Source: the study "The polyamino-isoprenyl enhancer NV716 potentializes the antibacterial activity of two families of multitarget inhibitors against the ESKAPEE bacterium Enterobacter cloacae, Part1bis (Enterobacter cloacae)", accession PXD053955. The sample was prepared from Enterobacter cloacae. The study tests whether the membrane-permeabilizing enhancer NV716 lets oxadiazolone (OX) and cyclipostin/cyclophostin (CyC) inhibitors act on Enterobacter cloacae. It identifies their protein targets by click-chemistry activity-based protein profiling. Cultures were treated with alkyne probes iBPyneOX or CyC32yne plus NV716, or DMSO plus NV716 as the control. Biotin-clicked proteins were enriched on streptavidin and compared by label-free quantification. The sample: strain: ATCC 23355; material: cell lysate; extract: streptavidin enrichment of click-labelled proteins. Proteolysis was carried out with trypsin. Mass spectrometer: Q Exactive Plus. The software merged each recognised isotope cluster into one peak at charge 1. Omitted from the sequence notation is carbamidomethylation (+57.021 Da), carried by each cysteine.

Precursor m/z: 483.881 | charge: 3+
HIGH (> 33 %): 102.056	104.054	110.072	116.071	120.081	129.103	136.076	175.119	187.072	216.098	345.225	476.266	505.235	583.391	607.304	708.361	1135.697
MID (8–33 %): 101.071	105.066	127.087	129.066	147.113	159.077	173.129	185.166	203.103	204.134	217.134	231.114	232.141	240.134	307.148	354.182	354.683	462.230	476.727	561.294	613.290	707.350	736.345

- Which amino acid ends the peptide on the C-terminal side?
  R (arginine).

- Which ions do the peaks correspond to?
  175.119 [y1 +R], 232.141 [y2 +G], 345.225 [y3 +I], 476.266 [y4 +M], 607.304 [y5 +M], 736.345 [y6 +E], 101.071 [immonium Q], 102.056 [immonium E], 104.054 [immonium M], 110.072 [immonium H]

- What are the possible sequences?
  M[+15.9949]SVHDQEMMIGR
Confidence: firm

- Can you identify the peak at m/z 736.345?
  m/z 736.345 corresponds to y6, i.e. the last 6 residues (EMMIGR), charge 1+.